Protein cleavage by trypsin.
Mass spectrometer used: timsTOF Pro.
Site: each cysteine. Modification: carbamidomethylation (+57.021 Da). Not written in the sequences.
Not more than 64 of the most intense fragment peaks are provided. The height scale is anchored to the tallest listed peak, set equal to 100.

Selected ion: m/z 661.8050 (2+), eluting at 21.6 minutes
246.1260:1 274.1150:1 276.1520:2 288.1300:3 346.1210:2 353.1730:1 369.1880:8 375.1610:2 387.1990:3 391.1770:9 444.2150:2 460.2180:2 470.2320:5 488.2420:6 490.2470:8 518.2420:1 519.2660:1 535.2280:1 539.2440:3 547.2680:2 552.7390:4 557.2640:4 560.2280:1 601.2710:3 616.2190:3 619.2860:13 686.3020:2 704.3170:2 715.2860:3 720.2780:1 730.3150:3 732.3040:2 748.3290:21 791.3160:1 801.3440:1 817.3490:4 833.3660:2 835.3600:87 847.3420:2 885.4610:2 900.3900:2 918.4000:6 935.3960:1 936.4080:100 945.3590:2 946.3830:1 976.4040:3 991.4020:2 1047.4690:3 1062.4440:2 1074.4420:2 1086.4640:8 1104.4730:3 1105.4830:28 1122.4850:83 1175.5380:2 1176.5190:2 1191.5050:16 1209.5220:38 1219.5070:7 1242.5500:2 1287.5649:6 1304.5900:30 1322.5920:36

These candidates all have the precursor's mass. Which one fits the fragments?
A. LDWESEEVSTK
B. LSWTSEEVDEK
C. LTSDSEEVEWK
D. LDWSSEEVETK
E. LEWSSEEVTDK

Option B.

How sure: high, 99%
Peak labels: 276.1520 = y2, 391.1770 = y3, 490.2470 = y4, 619.2860 = y5, 748.3290 = y6, 835.3600 = y7, 936.4080 = y8, 1122.4850 = y9, 1209.5220 = y10, 387.1990 = b3, 488.2420 = b4, 704.3170 = b6, 833.3660 = b7, 1047.4690 = b9, 601.2710 = y5-H2O, 730.3150 = y6-H2O, 817.3490 = y7-H2O, 918.4000 = y8-H2O, 1104.4730 = y9-H2O, 552.7390 = y9-H2O²⁺, 1191.5050 = y10-H2O, 369.1880 = b3-H2O, 470.2320 = b4-H2O, 557.2640 = b5-H2O, 686.3020 = b6-H2O, 1322.5920 = parent, 274.1150 = internal SW, 288.1300 = internal WT, 346.1210 = internal SEE, 375.1610 = internal SWT